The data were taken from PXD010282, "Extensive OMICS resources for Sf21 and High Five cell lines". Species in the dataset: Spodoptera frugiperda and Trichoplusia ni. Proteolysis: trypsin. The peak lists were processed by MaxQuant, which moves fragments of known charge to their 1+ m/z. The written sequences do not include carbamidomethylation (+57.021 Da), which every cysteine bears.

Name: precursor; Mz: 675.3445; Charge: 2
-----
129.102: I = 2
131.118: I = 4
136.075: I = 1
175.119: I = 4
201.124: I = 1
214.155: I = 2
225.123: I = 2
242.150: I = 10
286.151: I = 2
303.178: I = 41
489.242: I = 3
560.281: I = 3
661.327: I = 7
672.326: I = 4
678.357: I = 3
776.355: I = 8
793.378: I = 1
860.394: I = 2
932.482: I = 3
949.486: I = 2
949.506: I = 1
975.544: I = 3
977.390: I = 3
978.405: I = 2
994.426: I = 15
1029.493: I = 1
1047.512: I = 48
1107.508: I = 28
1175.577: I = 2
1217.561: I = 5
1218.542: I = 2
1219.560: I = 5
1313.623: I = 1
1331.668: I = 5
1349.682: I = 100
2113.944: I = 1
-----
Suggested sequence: ISAERDFIDQR, firm
PTMs: none | Elemental formula: C57H92N18O20 | Calculated monoisotopic mass: 1348.6735 Da | Bond coverage: 7 of 10 | Species: Trichoplusia ni
Peak labels: parent 1349.682 | b9 1047.512 | y2 303.178 | y6-NH3 776.355 | y5-NH3 661.327 | y10-NH3 1219.560 | y1 175.119 | b6 672.326 | b8 932.482 | y5 678.357 | b10 1175.577 | y7 949.486 | y2-NH3 286.151 | y6 793.378 | b9-H2O 1029.493 | b2 201.124